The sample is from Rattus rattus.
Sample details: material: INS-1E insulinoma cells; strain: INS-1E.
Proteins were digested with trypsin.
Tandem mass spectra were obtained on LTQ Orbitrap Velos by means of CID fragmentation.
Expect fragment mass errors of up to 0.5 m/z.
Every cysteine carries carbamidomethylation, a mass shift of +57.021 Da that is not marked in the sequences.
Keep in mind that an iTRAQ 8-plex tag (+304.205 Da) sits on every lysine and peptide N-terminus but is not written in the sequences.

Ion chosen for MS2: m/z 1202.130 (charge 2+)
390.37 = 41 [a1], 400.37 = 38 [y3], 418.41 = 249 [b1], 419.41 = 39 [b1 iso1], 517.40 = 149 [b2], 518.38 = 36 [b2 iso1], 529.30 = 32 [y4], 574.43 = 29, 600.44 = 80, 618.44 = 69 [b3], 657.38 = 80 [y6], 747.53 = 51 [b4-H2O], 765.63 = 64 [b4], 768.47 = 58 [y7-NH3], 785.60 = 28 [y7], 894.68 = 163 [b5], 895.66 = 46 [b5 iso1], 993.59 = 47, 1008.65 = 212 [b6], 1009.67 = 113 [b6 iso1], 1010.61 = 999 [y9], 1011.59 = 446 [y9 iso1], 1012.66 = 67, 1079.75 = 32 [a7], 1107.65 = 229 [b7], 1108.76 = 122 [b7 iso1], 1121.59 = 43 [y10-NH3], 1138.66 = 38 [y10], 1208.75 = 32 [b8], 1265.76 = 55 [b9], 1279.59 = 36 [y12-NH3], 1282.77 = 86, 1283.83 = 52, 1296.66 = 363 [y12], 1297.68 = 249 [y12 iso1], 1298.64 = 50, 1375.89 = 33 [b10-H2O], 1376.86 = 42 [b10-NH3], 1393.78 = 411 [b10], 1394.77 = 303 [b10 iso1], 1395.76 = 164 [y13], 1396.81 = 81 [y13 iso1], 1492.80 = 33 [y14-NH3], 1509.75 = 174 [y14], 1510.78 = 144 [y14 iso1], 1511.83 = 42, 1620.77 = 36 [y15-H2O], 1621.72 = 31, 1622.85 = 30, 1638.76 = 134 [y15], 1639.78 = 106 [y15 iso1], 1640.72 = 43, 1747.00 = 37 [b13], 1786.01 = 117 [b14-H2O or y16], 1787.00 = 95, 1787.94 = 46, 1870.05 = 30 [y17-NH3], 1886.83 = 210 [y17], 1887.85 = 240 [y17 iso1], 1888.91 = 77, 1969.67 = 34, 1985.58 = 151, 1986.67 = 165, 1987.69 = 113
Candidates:
* LVTFENVTGQPQQGAEQPR [0.99]
Elemental formula: C97[13C]7H167N30[15N]O34 | Calculated mass: 2402.2497 Da | Bonds covered: 14 of 18 | Protein match: Protein transport protein Sec31A (Sec31a, Q9Z2Q1) | Position in protein: 404-422 | Residues whose order the peaks leave open: P11-Q12, G14-A15, Q17-R19